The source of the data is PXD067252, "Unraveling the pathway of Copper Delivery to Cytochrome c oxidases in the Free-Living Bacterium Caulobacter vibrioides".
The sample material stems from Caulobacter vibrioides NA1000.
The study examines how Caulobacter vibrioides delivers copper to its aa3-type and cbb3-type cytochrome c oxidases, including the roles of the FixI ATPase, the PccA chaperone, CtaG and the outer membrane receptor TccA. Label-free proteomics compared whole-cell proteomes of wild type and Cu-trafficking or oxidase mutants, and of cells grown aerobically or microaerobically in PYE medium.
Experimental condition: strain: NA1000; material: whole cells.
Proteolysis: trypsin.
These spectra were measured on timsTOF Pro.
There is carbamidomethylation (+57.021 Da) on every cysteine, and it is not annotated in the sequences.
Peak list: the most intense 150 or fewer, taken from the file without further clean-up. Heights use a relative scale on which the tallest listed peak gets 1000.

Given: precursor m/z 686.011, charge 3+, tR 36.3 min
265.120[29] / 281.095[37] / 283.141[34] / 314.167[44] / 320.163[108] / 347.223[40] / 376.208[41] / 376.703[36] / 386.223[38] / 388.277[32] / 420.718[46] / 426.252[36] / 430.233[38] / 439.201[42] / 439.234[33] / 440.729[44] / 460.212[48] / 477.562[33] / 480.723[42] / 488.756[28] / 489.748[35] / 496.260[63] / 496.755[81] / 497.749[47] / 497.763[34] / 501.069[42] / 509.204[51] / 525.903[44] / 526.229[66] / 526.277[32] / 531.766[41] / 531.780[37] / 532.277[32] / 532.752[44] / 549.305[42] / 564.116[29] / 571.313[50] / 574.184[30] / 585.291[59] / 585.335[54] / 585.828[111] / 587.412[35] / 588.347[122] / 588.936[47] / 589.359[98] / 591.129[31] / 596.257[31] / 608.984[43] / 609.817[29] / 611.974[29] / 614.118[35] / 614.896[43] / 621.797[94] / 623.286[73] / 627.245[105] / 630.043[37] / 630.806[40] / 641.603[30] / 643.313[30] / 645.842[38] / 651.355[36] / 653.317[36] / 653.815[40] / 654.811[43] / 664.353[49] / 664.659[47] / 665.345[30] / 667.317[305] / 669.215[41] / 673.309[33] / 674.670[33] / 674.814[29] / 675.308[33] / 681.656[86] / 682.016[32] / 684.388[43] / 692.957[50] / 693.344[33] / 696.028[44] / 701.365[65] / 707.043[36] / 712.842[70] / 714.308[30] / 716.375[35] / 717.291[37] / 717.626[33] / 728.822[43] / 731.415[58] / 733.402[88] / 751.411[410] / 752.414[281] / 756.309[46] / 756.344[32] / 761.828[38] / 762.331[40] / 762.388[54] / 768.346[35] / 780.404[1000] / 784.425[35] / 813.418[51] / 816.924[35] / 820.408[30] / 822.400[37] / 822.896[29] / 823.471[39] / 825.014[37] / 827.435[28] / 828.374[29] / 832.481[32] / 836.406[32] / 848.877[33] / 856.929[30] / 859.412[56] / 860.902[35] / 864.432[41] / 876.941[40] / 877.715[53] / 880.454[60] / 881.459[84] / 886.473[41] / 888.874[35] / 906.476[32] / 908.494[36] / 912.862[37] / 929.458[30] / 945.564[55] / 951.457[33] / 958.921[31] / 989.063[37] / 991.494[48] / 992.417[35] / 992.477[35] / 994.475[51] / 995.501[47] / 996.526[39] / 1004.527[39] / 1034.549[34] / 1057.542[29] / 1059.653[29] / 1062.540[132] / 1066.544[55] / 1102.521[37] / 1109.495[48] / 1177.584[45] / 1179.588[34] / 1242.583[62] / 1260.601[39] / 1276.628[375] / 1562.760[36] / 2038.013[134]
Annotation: 588.35 y(5); 751.41 y(6) +Y; 376.21 y(6)^2; 880.45 y(7) +E; 440.73 y(7)^2; 497.75 y(8)^2 +N; 1179.59 y(10) +NA; 1276.63 y(11) +P; 667.32 b(5); 780.40 b(6) +L; 439.23 b(7)^2 +P; 991.49 b(8) +N; 496.26 b(8)^2; 1062.54 b(9) +A; 531.77 b(9)^2; 653.32 b(11)^2 +NE; 571.31 y(5)-17; 733.40 y(6)-18; 762.39 b(6)-18; 430.23 b(7)-18^2; 347.22 a(3); 752.41 a(6); 1034.55 a(9); 283.14 internal PNA; 526.23 internal PNANE; 653.82 b(11)^2 iso1
Candidate sequences:
#1 ARFEYLPNANEYNSIVR: 90%
Modified residues: none; Chemical formula: C92H138N26O28; Calculated mass: 2055.0174 Da; Cleavages seen: 8 of 16; Organism: Caulobacter vibrioides; Observed mass: 2055.011 Da